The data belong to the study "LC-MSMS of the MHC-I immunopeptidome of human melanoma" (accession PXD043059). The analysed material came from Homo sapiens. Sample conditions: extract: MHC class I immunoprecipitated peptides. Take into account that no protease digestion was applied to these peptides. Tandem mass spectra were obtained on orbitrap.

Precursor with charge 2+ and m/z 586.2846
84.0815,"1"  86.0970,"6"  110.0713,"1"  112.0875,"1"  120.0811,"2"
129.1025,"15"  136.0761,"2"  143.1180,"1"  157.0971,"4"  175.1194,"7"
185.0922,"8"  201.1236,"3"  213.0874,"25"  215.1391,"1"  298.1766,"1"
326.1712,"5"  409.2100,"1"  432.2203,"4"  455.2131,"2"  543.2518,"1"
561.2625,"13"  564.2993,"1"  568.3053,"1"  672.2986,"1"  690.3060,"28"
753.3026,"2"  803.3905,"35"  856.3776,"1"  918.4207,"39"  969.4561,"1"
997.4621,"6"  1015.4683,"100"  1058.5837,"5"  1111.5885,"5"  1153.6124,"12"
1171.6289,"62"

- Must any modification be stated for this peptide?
  No modification to report.

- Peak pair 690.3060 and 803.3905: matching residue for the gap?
  Here the gap is 113.0845, a match for leucine or isoleucine (L/I) with its residue mass of 113.0841.

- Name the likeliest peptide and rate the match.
  GVPDIEEQER (99%)

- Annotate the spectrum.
  175.12 -> y1, 432.22 -> y3, 561.26 -> y4, 690.31 -> y5, 803.39 -> y6, 918.42 -> y7, 1015.47 -> y8, 157.10 -> b2, 543.25 -> y4-H2O, 672.30 -> y5-H2O, 129.10 -> a2, 185.09 -> internal PD-CO, 213.09 -> internal PD, 326.17 -> internal PDI, 455.21 -> internal PDIE, 86.10 -> L/I immonium, 112.09 -> R-NH3 immonium

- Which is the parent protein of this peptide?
  A-kinase anchor protein 12 (AKAP12, Q02952), residues 1028 to 1037.